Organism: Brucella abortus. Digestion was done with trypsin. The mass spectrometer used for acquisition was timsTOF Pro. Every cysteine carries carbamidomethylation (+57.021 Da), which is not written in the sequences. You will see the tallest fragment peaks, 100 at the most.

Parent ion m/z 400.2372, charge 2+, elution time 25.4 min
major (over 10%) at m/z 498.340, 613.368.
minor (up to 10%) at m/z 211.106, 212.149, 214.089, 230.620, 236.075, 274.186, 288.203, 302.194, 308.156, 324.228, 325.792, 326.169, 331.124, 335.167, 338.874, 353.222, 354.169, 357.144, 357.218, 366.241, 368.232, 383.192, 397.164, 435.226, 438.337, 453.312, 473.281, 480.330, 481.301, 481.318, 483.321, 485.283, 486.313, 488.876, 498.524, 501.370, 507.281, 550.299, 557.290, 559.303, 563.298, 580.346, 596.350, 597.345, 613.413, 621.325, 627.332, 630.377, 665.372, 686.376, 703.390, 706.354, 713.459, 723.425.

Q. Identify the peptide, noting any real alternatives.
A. SVDPLLR
Confidence: fairly confident, 95%

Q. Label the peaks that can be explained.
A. {"498.34": "y4", "613.37": "y5", "288.20": "y2", "481.32": "y4-NH3", "480.33": "y4-H2O", "324.23": "internal-PLL", "596.35": "y5-NH3", "326.17": "internal-DPL"}

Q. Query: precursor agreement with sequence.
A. By calculation the m/z is 400.2373, which means an error of -0.1 ppm.

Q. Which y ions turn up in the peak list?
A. y2, y4 and y5.

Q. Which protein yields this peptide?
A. Oxidoreductase, short-chain dehydrogenase/reductase family (BruAb1_0467, Q57ES2), residues 126 to 132.

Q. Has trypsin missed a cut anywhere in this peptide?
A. Count: 0.